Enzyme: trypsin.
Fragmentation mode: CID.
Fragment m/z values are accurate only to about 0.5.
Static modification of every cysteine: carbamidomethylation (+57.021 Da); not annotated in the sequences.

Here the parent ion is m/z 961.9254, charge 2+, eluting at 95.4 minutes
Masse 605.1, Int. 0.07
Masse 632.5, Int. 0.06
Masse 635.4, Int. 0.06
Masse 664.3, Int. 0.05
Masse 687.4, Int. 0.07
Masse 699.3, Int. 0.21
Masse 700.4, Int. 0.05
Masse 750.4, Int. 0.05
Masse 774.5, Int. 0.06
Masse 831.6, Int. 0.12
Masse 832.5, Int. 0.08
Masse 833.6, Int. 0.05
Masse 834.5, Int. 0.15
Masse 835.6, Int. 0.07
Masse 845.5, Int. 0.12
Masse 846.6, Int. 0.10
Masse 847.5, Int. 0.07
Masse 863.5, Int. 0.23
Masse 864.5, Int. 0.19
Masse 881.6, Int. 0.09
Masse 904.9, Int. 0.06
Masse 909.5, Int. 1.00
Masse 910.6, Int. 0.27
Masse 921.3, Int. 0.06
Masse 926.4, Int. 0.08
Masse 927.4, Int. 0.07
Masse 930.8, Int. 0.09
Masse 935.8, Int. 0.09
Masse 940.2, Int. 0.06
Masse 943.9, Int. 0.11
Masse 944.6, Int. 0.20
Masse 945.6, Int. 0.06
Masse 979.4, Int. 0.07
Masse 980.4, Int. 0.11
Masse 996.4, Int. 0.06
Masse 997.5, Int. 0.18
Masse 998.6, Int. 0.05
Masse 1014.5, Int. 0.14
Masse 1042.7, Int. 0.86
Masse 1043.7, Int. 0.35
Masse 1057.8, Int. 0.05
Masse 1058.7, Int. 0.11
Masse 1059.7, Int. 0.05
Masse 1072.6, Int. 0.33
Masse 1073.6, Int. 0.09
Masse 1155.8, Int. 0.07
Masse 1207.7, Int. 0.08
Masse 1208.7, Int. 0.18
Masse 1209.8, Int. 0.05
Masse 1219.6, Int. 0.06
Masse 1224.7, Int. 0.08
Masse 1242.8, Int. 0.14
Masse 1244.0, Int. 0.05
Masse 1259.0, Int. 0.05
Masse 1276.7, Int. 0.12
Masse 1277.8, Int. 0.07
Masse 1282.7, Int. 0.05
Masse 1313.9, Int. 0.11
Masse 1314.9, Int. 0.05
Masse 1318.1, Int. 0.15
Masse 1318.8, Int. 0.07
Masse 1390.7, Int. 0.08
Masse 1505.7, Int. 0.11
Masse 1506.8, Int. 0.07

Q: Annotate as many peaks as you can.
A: y6 699.3, y8 +PL 909.5, y9 +Y 1072.6, y10 +F 1219.6, y11 +G 1276.7, y12 +N 1390.7, y13 +D 1505.7, y15++ +GV 831.6, b9 1014.5, b11 +PL 1224.7, b7-NH3 687.4, b9-H2O 996.4, b9-NH3 997.5, b11-NH3 1207.7, y6 13C 700.4, y8 13C 910.6, b9-NH3 13C 998.6, y9 13C 1073.6, y11 13C 1277.8, y13 13C 1506.8

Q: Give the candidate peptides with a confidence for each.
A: NFGVDNGFYPLGSCTM(ox)K
Probability: 99%

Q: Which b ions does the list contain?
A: b9 and b11.

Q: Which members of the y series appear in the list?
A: y6, y8, y9, y10, y11, y12, y13 and y15.

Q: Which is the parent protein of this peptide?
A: Probable glycine dehydrogenase (decarboxylating) subunit 2 (gcvPB, A6QH79), residues 67 to 83.